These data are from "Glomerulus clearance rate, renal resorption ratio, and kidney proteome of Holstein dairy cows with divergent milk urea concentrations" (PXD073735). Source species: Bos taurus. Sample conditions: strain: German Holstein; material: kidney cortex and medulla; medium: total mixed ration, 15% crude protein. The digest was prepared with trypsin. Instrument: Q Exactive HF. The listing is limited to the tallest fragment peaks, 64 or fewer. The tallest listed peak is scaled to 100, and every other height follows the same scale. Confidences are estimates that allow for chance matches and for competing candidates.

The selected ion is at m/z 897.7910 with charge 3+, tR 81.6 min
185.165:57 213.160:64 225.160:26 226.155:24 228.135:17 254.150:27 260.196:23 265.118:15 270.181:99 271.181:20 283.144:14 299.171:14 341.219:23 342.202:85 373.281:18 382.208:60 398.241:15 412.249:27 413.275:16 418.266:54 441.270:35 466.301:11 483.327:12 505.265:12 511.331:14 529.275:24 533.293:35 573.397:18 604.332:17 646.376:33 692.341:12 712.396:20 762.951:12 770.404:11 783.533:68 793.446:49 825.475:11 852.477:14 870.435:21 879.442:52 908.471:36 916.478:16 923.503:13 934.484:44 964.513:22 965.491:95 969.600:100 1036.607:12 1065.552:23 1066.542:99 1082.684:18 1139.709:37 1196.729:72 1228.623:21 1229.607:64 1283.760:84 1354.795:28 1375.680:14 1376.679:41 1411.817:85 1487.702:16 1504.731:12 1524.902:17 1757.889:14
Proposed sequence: VLEVYTTQPGVQFYTGN[+0.9840]FLDGTLK
Assignment confidence: secure, 99%
Formula: C125H187N27O39 | Theoretical neutral mass: 2690.3479 Da | Intensity explained: 53% | Backbone bonds with an ion: 16 of 23 | Protein: Galactose mutarotase (GALM, Q5EA79) | Neutral mass: 2690.351 Da | Residues whose order the peaks leave open: V1-L2, T6-Q8, P9-V11, G21-T22, L23-K24
Peak assignments:
260.196,y2
418.266,y4
533.293,y5
646.376,y6
793.446,y7
908.471,y8
965.491,y9
1066.542,y10
1229.607,y11
1376.679,y12
1504.731,y13
1757.889,y16
879.442,y16++
213.160,b2
342.202,b3
441.270,b4
604.332,b5
934.484,b8
1487.702,y13-NH3
870.435,y16-H2O++
916.478,b8-H2O
185.165,a2
413.275,a4
228.135,int VQ
254.150,int PGV
265.118,int YT
382.208,int QPGV
505.265,int LEVY
529.275,int PGVQF
692.341,int PGVQFY